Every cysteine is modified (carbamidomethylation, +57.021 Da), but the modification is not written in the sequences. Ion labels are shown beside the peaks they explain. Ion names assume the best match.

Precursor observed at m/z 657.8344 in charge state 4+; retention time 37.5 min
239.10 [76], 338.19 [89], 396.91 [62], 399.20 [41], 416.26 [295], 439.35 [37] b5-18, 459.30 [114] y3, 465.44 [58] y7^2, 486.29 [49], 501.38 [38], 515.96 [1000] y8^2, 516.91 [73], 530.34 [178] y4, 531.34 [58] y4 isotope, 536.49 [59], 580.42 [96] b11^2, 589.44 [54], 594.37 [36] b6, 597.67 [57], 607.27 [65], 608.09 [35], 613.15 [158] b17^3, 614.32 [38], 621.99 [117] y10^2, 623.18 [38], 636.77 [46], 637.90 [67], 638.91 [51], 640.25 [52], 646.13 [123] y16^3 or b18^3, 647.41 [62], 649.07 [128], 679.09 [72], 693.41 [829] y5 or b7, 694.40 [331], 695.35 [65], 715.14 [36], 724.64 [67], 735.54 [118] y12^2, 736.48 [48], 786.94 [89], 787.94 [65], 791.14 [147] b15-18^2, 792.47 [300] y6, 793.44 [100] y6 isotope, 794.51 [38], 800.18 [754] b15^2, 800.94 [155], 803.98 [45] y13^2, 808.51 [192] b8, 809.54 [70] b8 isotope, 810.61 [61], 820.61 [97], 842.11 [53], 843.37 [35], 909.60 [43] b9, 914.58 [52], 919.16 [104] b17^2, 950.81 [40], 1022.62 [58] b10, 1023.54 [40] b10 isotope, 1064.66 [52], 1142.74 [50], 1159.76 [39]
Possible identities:
#1 GLTGQHVDTLHLNPDTHVYAFHR (confidence 99%)
Chemical formula: C117H174N36O34
Calculated mass: 2627.2993 Da
Precursor error: +3.5 ppm
Backbone bonds with an ion: 11 of 22
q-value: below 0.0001
Protein: 1,4-alpha-glucan branching enzyme (L860_03690, A0A9X5R455)
Residues the ladder does not order: G1-H6, V7-D8, L12-N13, P14-D15, V18-Y19, F21-R23

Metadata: Sample origin: Cutibacterium granulosum DSM 20700. The digest was prepared with trypsin. For these measurements the instrument was Orbitrap Fusion Lumos and fragmentation was done by CID. Fragment tolerance: 0.5 m/z.